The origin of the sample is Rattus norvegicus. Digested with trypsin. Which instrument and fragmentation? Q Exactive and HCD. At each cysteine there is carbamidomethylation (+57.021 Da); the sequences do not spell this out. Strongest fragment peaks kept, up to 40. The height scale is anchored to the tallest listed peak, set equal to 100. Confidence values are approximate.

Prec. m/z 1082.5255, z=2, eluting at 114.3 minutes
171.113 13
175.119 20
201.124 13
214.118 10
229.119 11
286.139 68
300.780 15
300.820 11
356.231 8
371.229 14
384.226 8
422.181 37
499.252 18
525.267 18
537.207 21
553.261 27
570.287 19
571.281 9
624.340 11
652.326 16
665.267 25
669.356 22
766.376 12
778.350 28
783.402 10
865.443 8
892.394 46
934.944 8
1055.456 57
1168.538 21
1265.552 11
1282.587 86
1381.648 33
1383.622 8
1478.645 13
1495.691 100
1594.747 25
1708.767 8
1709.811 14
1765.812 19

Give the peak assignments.
175.119 [y1], 422.181 [y3], 537.207 [y4], 665.267 [y5], 778.350 [y6], 892.394 [y7], 1055.456 [y8], 1168.538 [y9], 1282.587 [y10], 1381.648 [y11], 1495.691 [y12], 1594.747 [y13], 1765.812 [y15], 171.113 [b2], 286.139 [b3], 570.287 [b6], 669.356 [b7], 783.402 [b8], 1265.552 [y10-NH3], 553.261 [b6-NH3], 652.326 [b7-NH3], 766.376 [b8-NH3], 865.443 [b9-NH3], 201.124 [int DL-CO], 214.118 [int NV], 229.119 [int DL], 384.226 [int LGNV]

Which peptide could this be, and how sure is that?
VADLGNVNVNLYNLQDSCR - near certain

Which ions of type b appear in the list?
b2, b3, b6, b7 and b8.